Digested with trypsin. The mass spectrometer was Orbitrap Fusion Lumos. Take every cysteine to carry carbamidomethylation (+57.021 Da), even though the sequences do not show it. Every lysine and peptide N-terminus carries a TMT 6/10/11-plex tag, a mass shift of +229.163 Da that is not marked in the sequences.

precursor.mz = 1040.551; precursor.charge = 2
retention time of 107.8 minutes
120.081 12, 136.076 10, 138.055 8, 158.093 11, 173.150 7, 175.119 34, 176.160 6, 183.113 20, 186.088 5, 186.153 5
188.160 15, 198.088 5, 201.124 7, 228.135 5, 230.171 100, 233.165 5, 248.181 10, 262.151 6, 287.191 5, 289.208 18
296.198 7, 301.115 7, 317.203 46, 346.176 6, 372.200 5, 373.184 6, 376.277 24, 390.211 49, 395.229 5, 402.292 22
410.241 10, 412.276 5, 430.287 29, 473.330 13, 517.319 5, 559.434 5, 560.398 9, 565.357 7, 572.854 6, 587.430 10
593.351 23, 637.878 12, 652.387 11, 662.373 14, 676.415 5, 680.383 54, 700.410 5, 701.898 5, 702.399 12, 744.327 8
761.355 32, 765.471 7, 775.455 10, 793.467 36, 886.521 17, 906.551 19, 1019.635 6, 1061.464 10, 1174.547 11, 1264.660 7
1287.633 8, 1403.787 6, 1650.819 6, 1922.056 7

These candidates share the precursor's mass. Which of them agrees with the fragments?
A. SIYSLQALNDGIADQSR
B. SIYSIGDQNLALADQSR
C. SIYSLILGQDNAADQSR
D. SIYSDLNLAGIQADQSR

Answer C: SIYSLILGQDNAADQSR.

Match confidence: 99%
Assignments:
136.08	immonium Y
158.09	y1-NH3
175.12	y1
183.11	internal SL-H2O
186.09	internal GQ
201.12	internal SL
230.17	whole tag
262.15	y2
289.21	a1
301.12	internal GQD
317.20	b1
372.20	y3-H2O
373.18	y3-NH3
390.21	y3
402.29	a2
412.28	b2-H2O
430.29	b2
565.36	a3
593.35	b3
652.39	a4
662.37	b4-H2O
680.38	b4
744.33	y7-NH3
761.36	y7
765.47	a5
775.46	b5-H2O
793.47	b5
906.55	b6
1019.64	b7
1061.46	y10
1174.55	y11
1287.63	y12
1650.82	y15